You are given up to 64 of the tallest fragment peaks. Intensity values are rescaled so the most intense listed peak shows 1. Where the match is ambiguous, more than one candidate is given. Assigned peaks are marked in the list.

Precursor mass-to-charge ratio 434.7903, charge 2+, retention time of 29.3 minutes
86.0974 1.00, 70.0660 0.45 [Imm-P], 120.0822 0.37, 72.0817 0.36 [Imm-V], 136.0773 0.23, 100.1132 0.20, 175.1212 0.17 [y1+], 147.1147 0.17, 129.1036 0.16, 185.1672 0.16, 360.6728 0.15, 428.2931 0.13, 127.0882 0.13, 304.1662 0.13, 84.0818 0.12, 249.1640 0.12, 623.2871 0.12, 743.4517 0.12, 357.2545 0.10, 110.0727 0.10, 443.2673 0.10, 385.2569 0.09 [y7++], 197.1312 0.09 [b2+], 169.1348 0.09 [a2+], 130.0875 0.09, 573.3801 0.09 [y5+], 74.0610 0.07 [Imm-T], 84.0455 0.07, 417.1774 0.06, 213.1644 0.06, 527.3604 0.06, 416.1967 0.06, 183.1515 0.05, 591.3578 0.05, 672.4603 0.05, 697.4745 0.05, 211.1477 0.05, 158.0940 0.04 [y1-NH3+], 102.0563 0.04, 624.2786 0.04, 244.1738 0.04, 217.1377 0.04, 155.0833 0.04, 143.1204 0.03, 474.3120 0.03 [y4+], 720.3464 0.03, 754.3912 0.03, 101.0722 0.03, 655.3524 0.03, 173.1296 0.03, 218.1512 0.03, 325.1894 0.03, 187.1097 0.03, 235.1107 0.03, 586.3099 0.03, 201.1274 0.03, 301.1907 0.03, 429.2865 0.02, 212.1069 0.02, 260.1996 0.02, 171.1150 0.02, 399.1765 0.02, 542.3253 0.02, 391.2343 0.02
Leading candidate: VPVVTVVR (confidence 75%); alternatively anything else (confidence 25%)
Measured neutral mass: 867.566 Da

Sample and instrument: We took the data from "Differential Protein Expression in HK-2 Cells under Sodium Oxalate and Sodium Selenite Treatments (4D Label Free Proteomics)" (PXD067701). Species sampled: Homo sapiens. The sample: strain: HK-2; material: cells. Protein cleavage by trypsin. The mass spectrometer used was Q Exactive, with HCD as the fragmentation method.